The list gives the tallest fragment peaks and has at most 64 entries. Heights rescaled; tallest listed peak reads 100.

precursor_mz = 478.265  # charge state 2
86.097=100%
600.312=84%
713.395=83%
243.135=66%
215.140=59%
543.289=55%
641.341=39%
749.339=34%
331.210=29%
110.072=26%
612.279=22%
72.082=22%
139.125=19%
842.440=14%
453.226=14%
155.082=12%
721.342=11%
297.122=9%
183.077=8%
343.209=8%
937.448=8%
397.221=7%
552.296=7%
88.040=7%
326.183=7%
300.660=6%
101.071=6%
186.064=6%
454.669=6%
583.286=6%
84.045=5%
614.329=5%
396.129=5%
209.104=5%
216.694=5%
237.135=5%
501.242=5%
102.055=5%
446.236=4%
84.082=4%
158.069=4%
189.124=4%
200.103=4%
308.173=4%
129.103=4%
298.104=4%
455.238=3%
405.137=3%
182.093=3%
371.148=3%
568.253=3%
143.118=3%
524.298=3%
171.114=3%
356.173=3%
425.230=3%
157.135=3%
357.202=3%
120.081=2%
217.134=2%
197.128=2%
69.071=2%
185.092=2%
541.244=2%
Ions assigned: y3+ +GRV 331.21; y4+ +D 446.24; y5+ +P 543.29; y6+ +G 600.31; y6++ 300.66; y7+ +I 713.40; y7++ 357.20; y8+ +E 842.44; b2+ +IE 243.14; y6-NH3+ 583.29; a2+ 215.14; int IG-CO 143.12; int GP 155.08; int IG 171.11; imm. V 72.08; imm. E-H2O 84.05; imm. L/I 86.10; imm. D 88.04; imm. E 102.06
Candidate sequences:
#1 IEIGPDGRV	very high, 99%
PTMs: none; Calculated mass: 954.5134 Da; Share of listed intensity explained: 63%; Neutral mass: 954.515 Da; Residues whose order the peaks leave open: G7-V9

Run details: The biological source of the sample is Homo sapiens. Sample conditions: extract: MHC class I immunoprecipitated peptides. Sample preparation did not include digestion with a protease. Instrument used: orbitrap.